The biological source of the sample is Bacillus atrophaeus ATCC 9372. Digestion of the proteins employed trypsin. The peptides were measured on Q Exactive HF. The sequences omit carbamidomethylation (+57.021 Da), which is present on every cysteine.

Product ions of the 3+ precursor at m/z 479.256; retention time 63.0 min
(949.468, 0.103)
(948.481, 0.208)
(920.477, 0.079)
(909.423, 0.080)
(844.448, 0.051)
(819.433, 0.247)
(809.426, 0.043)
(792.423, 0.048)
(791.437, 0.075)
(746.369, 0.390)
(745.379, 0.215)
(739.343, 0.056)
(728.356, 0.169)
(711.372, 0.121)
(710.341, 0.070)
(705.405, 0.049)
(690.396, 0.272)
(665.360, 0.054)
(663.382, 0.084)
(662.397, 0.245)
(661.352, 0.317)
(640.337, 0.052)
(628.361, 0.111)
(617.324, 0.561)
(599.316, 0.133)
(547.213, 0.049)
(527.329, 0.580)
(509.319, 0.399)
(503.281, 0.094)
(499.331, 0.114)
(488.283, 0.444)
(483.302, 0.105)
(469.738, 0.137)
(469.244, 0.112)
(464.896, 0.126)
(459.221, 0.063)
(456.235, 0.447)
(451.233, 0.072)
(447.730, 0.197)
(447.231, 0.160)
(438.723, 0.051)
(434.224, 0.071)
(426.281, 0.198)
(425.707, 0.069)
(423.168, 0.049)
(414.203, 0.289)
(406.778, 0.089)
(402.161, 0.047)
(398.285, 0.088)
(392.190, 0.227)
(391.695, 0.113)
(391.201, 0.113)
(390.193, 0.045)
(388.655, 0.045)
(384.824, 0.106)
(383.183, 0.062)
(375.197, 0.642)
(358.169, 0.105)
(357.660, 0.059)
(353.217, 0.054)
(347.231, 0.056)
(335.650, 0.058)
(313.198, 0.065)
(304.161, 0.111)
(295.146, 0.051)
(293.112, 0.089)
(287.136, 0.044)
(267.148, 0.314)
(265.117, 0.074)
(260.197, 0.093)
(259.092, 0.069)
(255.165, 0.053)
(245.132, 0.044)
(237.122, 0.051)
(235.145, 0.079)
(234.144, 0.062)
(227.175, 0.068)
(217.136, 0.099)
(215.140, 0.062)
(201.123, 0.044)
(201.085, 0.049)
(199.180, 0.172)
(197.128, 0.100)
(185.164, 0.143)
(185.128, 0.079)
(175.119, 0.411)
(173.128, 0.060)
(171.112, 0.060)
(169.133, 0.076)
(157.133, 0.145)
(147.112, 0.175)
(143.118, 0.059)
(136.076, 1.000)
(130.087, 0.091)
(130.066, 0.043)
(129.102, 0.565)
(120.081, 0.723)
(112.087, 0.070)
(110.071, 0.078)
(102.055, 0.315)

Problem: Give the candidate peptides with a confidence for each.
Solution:
  RGVLTYEEIAER, 99%

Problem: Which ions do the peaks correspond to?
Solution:
* 102.055 = immonium E
* 112.087 = immonium R-NH3
* 136.076 = immonium Y
* 175.119 = y1
* 255.165 = b5-H2O++
* 287.136 = y2-NH3
* 304.161 = y2
* 313.198 = b3
* 358.169 = y3-NH3
* 375.197 = y3
* 398.285 = a4
* 426.281 = b4
* 488.283 = y4
* 499.331 = a5
* 509.319 = b5-H2O
* 527.329 = b5
* 599.316 = y5-H2O
* 617.324 = y5
* 640.337 = y11++
* 662.397 = a6
* 690.396 = b6
* 728.356 = y6-H2O
* 746.369 = y6
* 791.437 = a7
* 819.433 = b7
* 909.423 = y7
* 920.477 = a8
* 948.481 = b8

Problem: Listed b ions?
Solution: b3, b4, b5, b6, b7 and b8.

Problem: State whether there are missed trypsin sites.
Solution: 1, namely after R1.

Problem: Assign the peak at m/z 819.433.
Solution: What appears at m/z 819.433 is b7, namely the first 7 residues (RGVLTYE), charge 1+.

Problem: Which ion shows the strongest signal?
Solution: m/z 136.076 is immonium Y: the immonium ion of tyrosine.